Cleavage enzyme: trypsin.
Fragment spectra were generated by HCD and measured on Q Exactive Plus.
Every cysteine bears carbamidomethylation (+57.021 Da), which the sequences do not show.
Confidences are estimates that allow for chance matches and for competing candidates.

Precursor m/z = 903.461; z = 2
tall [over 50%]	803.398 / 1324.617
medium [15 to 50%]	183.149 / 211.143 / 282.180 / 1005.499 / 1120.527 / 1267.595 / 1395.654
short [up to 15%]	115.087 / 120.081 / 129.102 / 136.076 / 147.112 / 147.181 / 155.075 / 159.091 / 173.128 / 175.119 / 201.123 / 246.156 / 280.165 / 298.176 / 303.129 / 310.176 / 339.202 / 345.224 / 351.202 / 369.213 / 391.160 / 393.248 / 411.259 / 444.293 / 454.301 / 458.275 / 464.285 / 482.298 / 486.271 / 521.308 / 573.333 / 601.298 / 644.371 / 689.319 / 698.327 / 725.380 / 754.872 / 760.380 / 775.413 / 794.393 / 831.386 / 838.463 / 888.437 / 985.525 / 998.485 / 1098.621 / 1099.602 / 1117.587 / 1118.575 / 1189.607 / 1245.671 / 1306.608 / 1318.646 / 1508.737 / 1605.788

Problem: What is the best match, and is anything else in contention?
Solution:
  SLPLAGFDTEMAEVVAR, 0.99

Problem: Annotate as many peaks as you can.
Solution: 120.081 [imm F] | 173.128 [a2] | 175.119 [y1] | 183.149 [internal LP-CO] | 201.123 [b2] | 211.143 [internal LP] | 246.156 [y2] | 280.165 [b3-H2O] | 282.180 [internal PLA] | 298.176 [b3] | 339.202 [internal PLAG] | 345.224 [y3] | 391.160 [internal AGFD] | 393.248 [b4-H2O] | 411.259 [b4] | 444.293 [y4] | 454.301 [a5] | 464.285 [b5-H2O] | 482.298 [b5] | 486.271 [internal PLAGF] | 521.308 [b6-H2O] | 573.333 [y5] | 601.298 [internal PLAGFD] | 644.371 [y6] | 689.319 [y13-H2O++] | 698.327 [y13++] | 754.872 [y14++] | 775.413 [y7] | 794.393 [y15-H2O++] | 803.398 [y15++] | 1005.499 [y9] | 1120.527 [y10] | 1267.595 [y11] | 1306.608 [y12-H2O] | 1324.617 [y12] | 1395.654 [y13] | 1508.737 [y14] | 1605.788 [y15]